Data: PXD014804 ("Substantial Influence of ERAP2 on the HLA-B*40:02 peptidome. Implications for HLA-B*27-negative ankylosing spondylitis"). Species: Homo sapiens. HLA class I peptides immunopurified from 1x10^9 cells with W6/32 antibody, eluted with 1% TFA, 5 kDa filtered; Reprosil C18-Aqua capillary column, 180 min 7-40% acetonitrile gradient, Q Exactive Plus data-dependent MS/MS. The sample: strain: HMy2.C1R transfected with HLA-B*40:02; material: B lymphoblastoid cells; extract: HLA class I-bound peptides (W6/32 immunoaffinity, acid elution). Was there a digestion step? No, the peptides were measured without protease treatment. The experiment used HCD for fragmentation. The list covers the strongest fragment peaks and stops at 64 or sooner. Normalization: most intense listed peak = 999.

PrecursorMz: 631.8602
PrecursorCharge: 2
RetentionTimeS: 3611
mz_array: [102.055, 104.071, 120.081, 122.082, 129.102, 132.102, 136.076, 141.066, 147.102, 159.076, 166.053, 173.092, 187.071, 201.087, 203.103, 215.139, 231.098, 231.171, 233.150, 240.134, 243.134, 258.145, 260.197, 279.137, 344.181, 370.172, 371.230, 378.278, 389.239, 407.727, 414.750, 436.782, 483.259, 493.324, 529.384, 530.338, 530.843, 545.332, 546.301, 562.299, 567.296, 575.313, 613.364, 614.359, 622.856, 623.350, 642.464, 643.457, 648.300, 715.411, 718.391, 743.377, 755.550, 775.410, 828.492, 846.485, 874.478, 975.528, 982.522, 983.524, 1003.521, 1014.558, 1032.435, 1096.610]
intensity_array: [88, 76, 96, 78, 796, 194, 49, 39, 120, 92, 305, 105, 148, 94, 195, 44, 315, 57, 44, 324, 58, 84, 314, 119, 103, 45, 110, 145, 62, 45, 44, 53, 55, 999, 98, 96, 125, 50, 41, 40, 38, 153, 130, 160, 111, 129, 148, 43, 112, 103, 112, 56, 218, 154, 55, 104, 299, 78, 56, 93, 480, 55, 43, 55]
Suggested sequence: RELYGVGVEKL, probability 99%
Chemical formula: C57H95N15O17
Precursor error: +2.2 ppm
Bonds covered: 6 of 10
Protein: Replication factor C subunit 3 (RFC3, P40938)
Residues: 57-67
Organism: Homo sapiens
Residues the ladder does not order: R1-Y4, G5-V6
Fragment matches: {"102.055": "imm E", "132.102": "y1", "136.076": "imm Y", "260.197": "y2", "371.230": "y3-H2O", "389.239": "y3", "545.332": "y5", "562.299": "b4", "622.856": "prec-H2O^2", "623.350": "prec-NH3^2", "718.391": "b6", "775.410": "b7", "846.485": "a8", "874.478": "b8", "975.528": "a9", "1003.521": "b9"}